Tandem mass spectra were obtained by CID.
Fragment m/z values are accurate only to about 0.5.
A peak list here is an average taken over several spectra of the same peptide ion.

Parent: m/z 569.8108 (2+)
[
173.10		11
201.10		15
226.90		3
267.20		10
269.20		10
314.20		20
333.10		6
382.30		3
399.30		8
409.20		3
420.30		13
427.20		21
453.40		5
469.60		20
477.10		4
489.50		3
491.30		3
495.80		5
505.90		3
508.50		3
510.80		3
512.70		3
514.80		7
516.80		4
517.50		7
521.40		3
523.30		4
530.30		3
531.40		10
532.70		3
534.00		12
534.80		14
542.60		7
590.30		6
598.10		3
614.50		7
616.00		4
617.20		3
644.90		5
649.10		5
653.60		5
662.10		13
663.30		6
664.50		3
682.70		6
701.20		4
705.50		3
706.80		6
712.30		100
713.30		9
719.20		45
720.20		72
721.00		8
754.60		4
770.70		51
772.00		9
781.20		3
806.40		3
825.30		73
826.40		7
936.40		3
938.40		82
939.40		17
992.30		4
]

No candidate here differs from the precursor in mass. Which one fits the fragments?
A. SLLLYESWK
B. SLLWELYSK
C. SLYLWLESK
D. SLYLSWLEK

A (SLLLYESWK). Tally of matched b and y ions: 13 for A, 6 for B, 7 for C and 6 for D.

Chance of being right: 0.99
Matched peaks:
173.10: a2
201.10: b2
314.20: b3
333.10: y2
409.20: b4-H2O
420.30: y3
427.20: b4
469.60: y7++
590.30: b5
712.30: y5
713.30: y5 M+1
719.20: b6
806.40: b7
825.30: y6
826.40: y6 M+1
938.40: y7
939.40: y7 M+1